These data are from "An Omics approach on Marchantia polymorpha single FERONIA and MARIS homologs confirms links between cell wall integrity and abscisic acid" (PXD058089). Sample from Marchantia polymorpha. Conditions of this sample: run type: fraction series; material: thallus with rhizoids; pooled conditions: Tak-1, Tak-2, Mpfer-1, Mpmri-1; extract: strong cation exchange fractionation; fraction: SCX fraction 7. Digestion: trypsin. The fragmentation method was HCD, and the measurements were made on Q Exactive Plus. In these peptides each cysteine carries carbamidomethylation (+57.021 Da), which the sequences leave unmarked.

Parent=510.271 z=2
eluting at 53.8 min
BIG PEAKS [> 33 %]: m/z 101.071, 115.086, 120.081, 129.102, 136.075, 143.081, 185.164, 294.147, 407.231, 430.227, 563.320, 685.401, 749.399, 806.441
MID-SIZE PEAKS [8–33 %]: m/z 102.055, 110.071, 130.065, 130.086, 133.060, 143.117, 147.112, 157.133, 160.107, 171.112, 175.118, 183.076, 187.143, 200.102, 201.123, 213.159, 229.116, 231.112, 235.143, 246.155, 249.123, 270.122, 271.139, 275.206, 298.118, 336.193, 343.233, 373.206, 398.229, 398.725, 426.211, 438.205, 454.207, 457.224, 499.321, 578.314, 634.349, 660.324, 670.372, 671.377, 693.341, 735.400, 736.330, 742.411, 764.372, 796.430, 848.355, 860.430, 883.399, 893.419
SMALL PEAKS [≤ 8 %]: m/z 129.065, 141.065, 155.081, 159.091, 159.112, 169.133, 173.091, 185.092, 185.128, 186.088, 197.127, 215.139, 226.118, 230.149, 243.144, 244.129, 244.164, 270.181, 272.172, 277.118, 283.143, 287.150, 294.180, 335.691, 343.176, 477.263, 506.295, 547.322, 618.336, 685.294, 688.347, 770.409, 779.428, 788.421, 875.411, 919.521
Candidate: AAQWGVLM[Oxidation]K (confidence 0.99)
Modifications: oxidation on M8 | Chemical formula: C46H74N12O12S | Monoisotopic mass: 1018.5270 Da | Explained intensity: 38% | Cleavages seen: 7 of 8 | Organism: Marchantia polymorpha | Order not shown by the fragments: none
Peak identities:
101.071: Q immonium
115.086: a2
129.102: y1-H2O
130.086: y1-NH3
143.081: b2
147.112: y1
159.091: W immonium
230.149: y2-CH4SO
243.144: a3
270.181: int(GVL)
271.139: b3
277.118: y2-NH3
294.147: y2
343.176: int(WGV)
343.233: y3-CH4SO
407.231: y3
499.321: y5-CH4SO
506.295: y4
563.320: y5
685.401: y6-CH4SO
749.399: y6
860.430: y7-NH3
Another precursor seems to contribute: DQLHNAGFYVEADTSDKK, 4+, precursor 510.24. Ions: y2 275.206, y4 477.263, y5 578.314, y6 693.341, b7 736.330, y7 764.372, b8 883.399, y8 893.419